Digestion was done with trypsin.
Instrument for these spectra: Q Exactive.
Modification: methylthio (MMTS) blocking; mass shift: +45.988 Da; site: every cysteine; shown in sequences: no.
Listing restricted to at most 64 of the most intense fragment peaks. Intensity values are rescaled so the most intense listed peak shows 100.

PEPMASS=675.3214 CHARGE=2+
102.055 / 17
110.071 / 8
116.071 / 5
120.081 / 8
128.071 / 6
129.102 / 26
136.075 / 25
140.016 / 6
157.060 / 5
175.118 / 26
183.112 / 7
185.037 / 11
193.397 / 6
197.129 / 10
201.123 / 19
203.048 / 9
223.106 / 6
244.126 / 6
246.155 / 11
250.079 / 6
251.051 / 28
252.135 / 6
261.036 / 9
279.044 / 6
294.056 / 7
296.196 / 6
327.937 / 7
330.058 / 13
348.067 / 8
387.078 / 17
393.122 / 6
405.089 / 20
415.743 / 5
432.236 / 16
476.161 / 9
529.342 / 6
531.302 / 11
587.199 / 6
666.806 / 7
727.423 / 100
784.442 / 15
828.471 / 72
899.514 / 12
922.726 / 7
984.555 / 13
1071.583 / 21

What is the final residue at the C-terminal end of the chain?
R, that is, arginine.

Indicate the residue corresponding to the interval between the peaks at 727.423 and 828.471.
Taking the difference yields 101.048, in agreement with threonine (T), residue mass 101.048.

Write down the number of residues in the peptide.
The peptide has 12 residues.

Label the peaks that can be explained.
175.118 (y1) | 246.155 (y2) | 432.236 (y3) | 531.302 (y4) | 727.423 (y6) | 828.471 (y7) | 984.555 (y9) | 1071.583 (y10) | 279.044 (b2) | 261.036 (b2-H2O) | 348.067 (b3-H2O) | 405.089 (b4-H2O) | 102.055 (a1) | 251.051 (a2) | 666.806 (parent-NH3^2) | 183.112 (internal VT-H2O) | 197.129 (internal PV) | 201.123 (internal VT) | 244.126 (internal SGV) | 294.056 (internal CSG) | 296.196 (internal PVV) | 393.122 (internal CSGV)

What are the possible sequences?
ECSGVTPVVWAR [confident]

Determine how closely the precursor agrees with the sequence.
+1.1 ppm, based on a calculated m/z of 675.3207.

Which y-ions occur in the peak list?
y1, y2, y3, y4, y6, y7, y9 and y10.

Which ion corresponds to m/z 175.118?
m/z 175.118 is identified as y1, representing the last residue (R), charge 1+.